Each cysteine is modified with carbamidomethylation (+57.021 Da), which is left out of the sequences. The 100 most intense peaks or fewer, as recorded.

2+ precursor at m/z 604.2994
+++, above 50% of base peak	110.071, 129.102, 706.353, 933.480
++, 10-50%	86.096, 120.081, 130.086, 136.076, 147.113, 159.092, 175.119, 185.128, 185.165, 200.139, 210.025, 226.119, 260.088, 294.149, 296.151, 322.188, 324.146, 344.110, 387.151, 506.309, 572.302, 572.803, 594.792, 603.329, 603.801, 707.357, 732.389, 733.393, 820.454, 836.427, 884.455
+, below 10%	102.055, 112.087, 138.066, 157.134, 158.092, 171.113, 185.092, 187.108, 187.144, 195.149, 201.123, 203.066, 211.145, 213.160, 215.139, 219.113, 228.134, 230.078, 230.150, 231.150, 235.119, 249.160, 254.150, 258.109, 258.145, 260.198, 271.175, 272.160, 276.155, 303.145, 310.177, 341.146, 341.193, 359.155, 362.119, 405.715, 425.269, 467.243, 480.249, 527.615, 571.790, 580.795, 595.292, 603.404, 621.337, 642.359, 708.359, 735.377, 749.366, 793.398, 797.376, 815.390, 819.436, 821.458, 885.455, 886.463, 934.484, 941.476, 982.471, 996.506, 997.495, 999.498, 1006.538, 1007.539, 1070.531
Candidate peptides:
  HWGFTVSVM[Oxidation]K, probability 0.99
Modifications: oxidation on M9 | Formula: C56H82N14O14S | Mass error: -1.1 ppm | Share of listed intensity explained: 34% | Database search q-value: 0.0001 | Measured neutral mass: 1206.584 Da | Residues the ladder does not order: G3-V6
Assignments: H immonium = 110.071 | F immonium = 120.081 | y1-H2O = 129.102 | y1-NH3 = 130.086 | y1 = 147.113 | W immonium = 159.092 | y2-CH4SO = 230.150 | y2 = 294.149 | a2 = 296.151 | b2 = 324.146 | y4 = 480.249 | prec-CH4SO^2 = 572.302 | prec-CH4SO^2 iso1 = 572.803 | b7-H2O = 797.376 | b7 = 815.390 | y8-CH4SO = 820.454 | y8-CH4SO iso1 = 821.458 | y8 = 884.455 | y8 iso1 = 885.455 | y8 iso2 = 886.463 | b9-CH4SO = 997.495 | y9-CH4SO = 1006.538 | y9-CH4SO iso1 = 1007.539 | y9 = 1070.531

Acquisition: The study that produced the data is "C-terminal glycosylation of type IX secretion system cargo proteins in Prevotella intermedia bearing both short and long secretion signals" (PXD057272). The sample comes from Prevotella intermedia ATCC 25611 = DSM 20706. Sample conditions: strain: ATCC 25611; medium: brain-heart infusion and tryptic soy broth with hemin, vitamin K and cysteine; time: 24 h growth. The protease used was trypsin. Instrument: Orbitrap Fusion Lumos.